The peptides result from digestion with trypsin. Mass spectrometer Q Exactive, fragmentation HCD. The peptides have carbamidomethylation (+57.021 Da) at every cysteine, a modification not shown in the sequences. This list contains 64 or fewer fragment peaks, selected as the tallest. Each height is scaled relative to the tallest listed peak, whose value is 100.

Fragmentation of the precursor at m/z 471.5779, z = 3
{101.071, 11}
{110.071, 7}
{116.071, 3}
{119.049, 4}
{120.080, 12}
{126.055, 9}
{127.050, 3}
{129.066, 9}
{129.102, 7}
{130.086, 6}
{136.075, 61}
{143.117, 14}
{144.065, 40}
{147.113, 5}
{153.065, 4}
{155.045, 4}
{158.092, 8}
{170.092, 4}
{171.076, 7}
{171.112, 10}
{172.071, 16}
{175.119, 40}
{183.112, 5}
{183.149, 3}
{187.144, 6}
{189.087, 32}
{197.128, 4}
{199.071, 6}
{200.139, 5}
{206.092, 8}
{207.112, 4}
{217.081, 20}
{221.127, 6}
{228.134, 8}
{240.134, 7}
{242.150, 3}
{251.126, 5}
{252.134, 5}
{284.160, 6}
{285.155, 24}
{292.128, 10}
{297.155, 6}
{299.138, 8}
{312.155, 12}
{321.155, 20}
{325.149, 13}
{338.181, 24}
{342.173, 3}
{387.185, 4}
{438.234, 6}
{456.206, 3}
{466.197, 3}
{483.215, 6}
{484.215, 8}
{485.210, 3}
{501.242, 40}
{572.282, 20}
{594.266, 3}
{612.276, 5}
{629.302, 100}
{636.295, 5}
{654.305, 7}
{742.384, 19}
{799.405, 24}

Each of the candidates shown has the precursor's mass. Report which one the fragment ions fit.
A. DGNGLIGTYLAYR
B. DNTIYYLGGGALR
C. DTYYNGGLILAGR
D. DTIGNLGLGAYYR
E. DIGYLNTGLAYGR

DTIGNLGLGAYYR (D). How many b and y ions match? 2 for A, 1 for B, 2 for C, 10 for D and 1 for E.

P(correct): 99%
Peak labels: 101.071 is int. GA-28, 129.066 is int. GA, 136.075 is Imm-Y, 143.117 is int. IG-28, 158.092 is y1-17, 171.112 is int. IG, 172.071 is int. GN, 175.119 is y1, 189.087 is a2, 199.071 is b2-18, 200.139 is int. NL-28, 217.081 is b2, 228.134 is int. NL, 242.150 is int. LGA, 251.126 is y3^2, 285.155 is int. IGN, 292.128 is int. GAY, 312.155 is b3-18, 321.155 is y2-17, 338.181 is y2, 342.173 is int. GNLG, 387.185 is b4, 483.215 is b5-18, 484.215 is y3-17, 501.242 is y3, 572.282 is y4, 612.276 is y5-17, 629.302 is y5, 654.305 is b7-17, 742.384 is y6, 799.405 is y7